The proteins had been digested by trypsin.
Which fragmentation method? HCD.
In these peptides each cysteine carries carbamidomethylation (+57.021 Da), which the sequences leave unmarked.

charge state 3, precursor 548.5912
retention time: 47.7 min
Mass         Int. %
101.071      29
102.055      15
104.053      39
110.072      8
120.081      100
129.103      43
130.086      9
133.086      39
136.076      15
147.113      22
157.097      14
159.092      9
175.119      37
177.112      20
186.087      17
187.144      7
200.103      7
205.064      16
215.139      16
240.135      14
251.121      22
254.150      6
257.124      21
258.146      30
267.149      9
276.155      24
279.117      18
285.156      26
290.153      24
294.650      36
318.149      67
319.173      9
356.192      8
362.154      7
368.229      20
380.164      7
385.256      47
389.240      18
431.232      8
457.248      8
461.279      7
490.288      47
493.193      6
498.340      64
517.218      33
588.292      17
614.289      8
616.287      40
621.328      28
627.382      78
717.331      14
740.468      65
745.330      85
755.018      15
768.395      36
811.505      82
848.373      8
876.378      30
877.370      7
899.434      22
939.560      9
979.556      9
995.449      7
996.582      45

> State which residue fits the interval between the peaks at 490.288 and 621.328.
The residue mass of methionine (M) is 131.040, which matches the gap of 131.040.

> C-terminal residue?
Lysine [K].

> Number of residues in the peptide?
It contains 13 residues.

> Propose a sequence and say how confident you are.
MDRNVEMFMTIEK (firm, 99%)

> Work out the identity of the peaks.
imm(E) = 102.06; imm(M) = 104.05; imm(F) = 120.08; y1-H2O+ = 129.10; y1-NH3+ = 130.09; y1+ = 147.11; y2-H2O+ = 258.15; y2+ = 276.16; FMT-H2O internal = 362.15; FMT internal = 380.16; y3+ = 389.24; y4+ = 490.29; b4+ = 517.22; a5+ = 588.29; b5+ = 616.29; y5+ = 621.33; a6+ = 717.33; b6+ = 745.33; y6+ = 768.40; a7+ = 848.37; b7+ = 876.38; y7+ = 899.43
Further peaks fit a co-eluting peptide: VGQALELPLR (2+, m/z 548.33): b2+ = 157.10; y1+ = 175.12; b3+ = 285.16; b4+ = 356.19; y3+ = 385.26; y4+ = 498.34; y5+ = 627.38; y6+ = 740.47; y7+ = 811.51; y8+ = 939.56; y9+ = 996.58